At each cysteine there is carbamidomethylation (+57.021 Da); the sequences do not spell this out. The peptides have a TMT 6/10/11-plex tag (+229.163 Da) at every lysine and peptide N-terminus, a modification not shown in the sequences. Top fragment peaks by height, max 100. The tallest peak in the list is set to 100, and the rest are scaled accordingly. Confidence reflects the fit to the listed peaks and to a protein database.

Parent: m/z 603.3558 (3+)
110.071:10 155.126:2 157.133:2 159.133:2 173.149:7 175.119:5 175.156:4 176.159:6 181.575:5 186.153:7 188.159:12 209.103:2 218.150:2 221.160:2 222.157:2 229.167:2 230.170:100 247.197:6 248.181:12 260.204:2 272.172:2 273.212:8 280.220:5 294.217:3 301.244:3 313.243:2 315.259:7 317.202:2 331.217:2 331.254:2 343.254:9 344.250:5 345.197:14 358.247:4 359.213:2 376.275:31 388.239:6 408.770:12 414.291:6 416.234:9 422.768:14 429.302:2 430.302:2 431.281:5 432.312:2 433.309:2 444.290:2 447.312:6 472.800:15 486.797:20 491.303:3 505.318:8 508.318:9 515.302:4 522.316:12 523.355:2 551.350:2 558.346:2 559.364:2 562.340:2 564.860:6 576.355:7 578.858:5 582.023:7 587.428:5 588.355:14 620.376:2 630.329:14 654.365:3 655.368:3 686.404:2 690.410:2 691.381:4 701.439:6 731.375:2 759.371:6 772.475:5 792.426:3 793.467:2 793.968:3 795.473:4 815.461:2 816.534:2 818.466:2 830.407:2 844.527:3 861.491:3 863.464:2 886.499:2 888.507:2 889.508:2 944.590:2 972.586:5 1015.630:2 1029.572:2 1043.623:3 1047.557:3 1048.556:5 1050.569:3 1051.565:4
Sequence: KQEQALM(ox)EK
P(correct): 99%
Modifications: oxidation on M7; Calculated mass: 1807.0482 Da; Error: -1.5 ppm; Explained intensity: 43%; Cleavages seen: 8 of 8; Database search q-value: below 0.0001; Neutral mass: 1807.046 Da
Assignments:
* 376.275 = y1
* 505.318 = y2
* 587.428 = b1
* 294.217 = b1++
* 358.247 = b2++
* 844.527 = b3
* 422.768 = b3++
* 972.586 = b4
* 486.797 = b4++
* 1043.623 = b5
* 522.316 = b5++
* 578.858 = b6++
* 588.355 = y3-CH4SO
* 701.439 = y4-CH4SO
* 772.475 = y5-CH4SO
* 818.466 = y5-H2O
* 1029.572 = y7-CH4SO
* 816.534 = a3
* 944.590 = a4
* 1015.630 = a5
* 582.023 = precursor-CH4SO+++
* 230.170 = cleaved tag

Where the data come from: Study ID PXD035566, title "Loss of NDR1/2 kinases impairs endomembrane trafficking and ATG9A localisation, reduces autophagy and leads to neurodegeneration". The sample derives from Mus musculus. Conditions of this sample: strain: C57BL/6J background; material: hippocampus; time: postnatal day 20; extract: total proteome (phospho-enrichment flow-through), high-pH reversed-phase fraction; tmt mix: 5 control and 5 Ndr1/2 double knockout hippocampi; fraction: high-pH fraction 4. The protease used was trypsin. Spectra were recorded on Orbitrap Eclipse using HCD fragmentation.